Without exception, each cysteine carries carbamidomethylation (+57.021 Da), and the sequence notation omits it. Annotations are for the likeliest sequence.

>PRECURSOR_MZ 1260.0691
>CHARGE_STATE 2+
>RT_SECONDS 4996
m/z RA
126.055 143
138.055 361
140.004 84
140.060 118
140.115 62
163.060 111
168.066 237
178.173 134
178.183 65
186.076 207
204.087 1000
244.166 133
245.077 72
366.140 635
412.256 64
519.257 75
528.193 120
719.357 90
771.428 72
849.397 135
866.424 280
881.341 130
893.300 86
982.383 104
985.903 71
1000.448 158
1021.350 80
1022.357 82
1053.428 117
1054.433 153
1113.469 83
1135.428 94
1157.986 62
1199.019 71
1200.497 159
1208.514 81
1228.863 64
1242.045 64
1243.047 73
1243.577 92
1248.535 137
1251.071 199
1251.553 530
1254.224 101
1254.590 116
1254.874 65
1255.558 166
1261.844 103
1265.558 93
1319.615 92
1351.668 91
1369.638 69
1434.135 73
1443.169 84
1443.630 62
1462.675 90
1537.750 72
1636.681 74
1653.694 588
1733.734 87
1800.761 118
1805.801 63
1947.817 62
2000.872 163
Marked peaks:
412.256	b4
719.357	b6
849.397	b7-NH3
866.424	b7
881.341	y8
982.383	y9
1053.428	y10
1054.433	y19++
1200.497	y11
1251.553	precursor-NH3++
1319.615	b12
1636.681	y16-NH3
1653.694	y16
1800.761	y17
1947.817	y18
Putative peptide: INAICFFPNGNAFATGSDDATCR
Reliability: 90%
Alternatives: none close
Mods: only the fixed ones | Intensity explained: 29% | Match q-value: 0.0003

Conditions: Recorded for this sample: organism: Mus musculus; material: brain; treatment: sialidase. The proteins underwent trypsin digestion. Acquisition details: instrument Orbitrap Fusion Lumos, fragmentation HCD.